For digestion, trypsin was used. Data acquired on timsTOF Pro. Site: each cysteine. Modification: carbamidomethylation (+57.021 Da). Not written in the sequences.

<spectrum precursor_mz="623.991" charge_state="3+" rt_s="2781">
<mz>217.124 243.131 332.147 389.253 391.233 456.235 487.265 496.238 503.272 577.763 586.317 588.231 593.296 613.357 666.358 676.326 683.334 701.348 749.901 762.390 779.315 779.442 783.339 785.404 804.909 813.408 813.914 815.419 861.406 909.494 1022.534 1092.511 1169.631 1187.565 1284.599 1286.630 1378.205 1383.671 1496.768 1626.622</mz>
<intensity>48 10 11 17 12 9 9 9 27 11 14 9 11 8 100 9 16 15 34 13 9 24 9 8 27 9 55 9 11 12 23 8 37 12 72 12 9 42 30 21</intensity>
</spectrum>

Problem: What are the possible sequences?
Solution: MIELVDFNELYNGGKK, probability 0.99

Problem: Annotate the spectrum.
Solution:
- 243.131: int IE
- 389.253: y4
- 487.265: b4
- 586.317: b5
- 666.358: y6
- 683.334: b6-H2O
- 701.348: b6
- 779.442: y7
- 804.909: y14-NH3++
- 813.408: y14++
- 1022.534: y9
- 1187.565: b10-NH3
- 1284.599: y11
- 1383.671: y12
- 1496.768: y13

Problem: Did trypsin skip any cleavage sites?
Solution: After K15; 1 in total.

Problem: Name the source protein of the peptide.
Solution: Large ribosomal subunit protein bL17 (rplQ, A5FN14), residues 112 to 127.

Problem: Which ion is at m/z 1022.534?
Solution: m/z 1022.534 is assigned as y9, that is, the last 9 residues (NELYNGGKK), charge 1+.